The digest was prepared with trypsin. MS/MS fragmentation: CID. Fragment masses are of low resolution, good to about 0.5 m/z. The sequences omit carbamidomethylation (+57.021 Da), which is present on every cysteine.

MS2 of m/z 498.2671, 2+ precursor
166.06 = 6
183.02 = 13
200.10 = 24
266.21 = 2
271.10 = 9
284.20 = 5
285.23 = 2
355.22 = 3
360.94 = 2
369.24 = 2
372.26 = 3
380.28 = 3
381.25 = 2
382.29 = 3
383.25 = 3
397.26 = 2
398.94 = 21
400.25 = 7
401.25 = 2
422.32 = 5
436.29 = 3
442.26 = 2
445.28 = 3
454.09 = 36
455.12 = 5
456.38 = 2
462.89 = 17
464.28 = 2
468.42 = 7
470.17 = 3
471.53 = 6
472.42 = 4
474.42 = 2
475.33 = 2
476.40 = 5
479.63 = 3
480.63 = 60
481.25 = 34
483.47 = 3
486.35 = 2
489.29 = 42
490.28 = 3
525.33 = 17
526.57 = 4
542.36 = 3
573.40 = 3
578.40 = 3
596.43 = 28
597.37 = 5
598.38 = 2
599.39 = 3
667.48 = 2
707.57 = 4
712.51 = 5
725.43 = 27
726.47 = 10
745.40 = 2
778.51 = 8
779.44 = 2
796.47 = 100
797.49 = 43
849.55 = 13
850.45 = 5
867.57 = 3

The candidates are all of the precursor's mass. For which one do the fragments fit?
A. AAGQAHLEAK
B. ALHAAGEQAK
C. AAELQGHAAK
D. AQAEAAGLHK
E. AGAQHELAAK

Best fit: D
In terms of matched b and y ions, the counts are 7 for A, 6 for B, 5 for C, 17 for D and 9 for E.

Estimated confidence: almost certain
Peak assignments: 796.47 = y(8), 797.49 = y(8) isotope, 489.29 = precursor-H2O 2+, 596.43 = y(6), 725.43 = y(7), 200.10 = b(2), 398.94 = y(8) 2+, 525.33 = y(5), 462.89 = y(9) 2+, 183.02 = b(2)-NH3, 849.55 = b(9), 726.47 = y(7) isotope, 271.10 = b(3), 778.51 = y(8)-H2O, 400.25 = b(4), 597.37 = y(6) isotope, 712.51 = b(8), 284.20 = y(2), 850.45 = b(9) isotope, 578.40 = y(6)-H2O, 436.29 = y(4)-H2O, 542.36 = b(6), 372.26 = a(4), 382.29 = b(4)-H2O, 380.28 = y(3)-NH3, 599.39 = b(7), 401.25 = b(4) isotope, 397.26 = y(3), 266.21 = y(2)-H2O